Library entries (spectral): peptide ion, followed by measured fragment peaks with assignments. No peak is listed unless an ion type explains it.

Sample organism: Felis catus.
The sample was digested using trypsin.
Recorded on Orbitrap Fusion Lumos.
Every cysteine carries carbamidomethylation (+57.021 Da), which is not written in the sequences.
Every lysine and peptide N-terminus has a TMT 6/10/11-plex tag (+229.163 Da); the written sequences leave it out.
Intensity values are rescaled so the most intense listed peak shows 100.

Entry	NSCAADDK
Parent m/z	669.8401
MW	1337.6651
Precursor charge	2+
230.169	100.0 cleaved tag
316.217	15.8 a1
344.212	22.3 b1
376.274	90.5 y1
431.238	14.8 b2
491.301	47.1 y2
660.838	17.5 parent-H2O++
661.321	53.5 parent-NH3++
677.363	25.7 y4
748.402	20.6 y5
848.374	59.4 b6
908.433	18.5 y6
963.396	79.7 b7
995.458	41.1 y7
Assignment confidence: 99%

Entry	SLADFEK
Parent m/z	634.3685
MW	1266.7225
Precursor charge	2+
120.080	4.6 imm. F
230.169	100.0 cleaved tag
289.206	7.5 a1
317.201	39.0 b1
376.275	51.3 y1
402.290	13.0 a2
412.274	5.0 b2-H2O
430.285	30.7 b2
473.325	4.6 a3
501.322	21.4 b3
505.317	15.4 y2
616.349	94.1 b4
625.361	19.1 parent-H2O++
652.385	60.3 y3
763.416	19.4 b5
767.411	21.6 y4
838.448	29.3 y5
892.459	23.9 b6
951.531	16.6 y6
Assignment confidence: 99%

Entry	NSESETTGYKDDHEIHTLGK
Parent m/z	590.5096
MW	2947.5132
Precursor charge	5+
102.055	40.8 imm. E
110.071	66.9 imm. H
230.170	49.1 cleaved tag
344.213	25.5 b1
376.277	38.2 y1
383.742	24.4 y5-H2O++
392.747	22.9 y5++
403.251	22.8 a2
431.245	44.2 b2
433.298	100.0 y2
546.381	67.0 y3
560.288	88.2 b3
582.334	17.9 y8++
629.309	52.1 b4-H2O
647.321	51.7 b4
647.429	76.5 y4
657.695	44.3 y13+++
725.057	23.3 y15+++
748.366	20.7 a5
776.363	51.5 b5
784.489	38.7 y5
797.081	23.3 y17+++
877.409	12.8 b6
Assignment confidence: 99%